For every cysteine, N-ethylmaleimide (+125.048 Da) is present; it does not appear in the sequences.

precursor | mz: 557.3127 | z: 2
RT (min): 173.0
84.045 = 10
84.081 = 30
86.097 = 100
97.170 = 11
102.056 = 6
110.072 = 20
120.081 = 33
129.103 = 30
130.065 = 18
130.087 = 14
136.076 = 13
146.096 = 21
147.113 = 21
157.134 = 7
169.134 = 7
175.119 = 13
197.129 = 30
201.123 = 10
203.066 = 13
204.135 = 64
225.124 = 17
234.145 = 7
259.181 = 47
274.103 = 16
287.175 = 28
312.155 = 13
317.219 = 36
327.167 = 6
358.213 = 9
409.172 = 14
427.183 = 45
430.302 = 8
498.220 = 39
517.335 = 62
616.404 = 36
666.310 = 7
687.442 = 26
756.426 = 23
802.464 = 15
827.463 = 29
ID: (-17.03)-QLSDAVSIIGK [99%]
Modified residues: cyclisation to pyroglutamate on the N-terminus
Bond coverage: 9 of 10
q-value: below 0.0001
Taxon: Drosophila melanogaster
Residues the ladder does not order: Q1-L2
Marked peaks:
y1: 147.113
y2: 204.135
y3: 317.219
y4: 430.302
y5: 517.335
y6: 616.404
y7: 687.442
y8: 802.464
b2: 225.124
b3: 312.155
b4: 427.183
b5: 498.220
y1-H2O: 129.103
y1-NH3: 130.087
b4-H2O: 409.172
b7-H2O: 666.310
a1: 84.045
a2: 197.129
int. LS: 201.123
int. SD: 203.066
int. SDA: 274.103
imm K-NH3: 84.081
imm L/I: 86.097

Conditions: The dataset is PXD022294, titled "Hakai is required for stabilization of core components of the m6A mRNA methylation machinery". In terms of species, the sample is from Drosophila melanogaster. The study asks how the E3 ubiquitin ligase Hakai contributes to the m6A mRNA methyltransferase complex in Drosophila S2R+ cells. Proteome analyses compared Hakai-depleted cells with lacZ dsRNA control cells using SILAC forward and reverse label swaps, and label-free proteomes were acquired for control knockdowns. Sample conditions: strain: S2R+; material: cells; genotype: control knockdown (lacZ dsRNA). The protease used was trypsin. Data were collected with HCD fragmentation on Q Exactive Plus.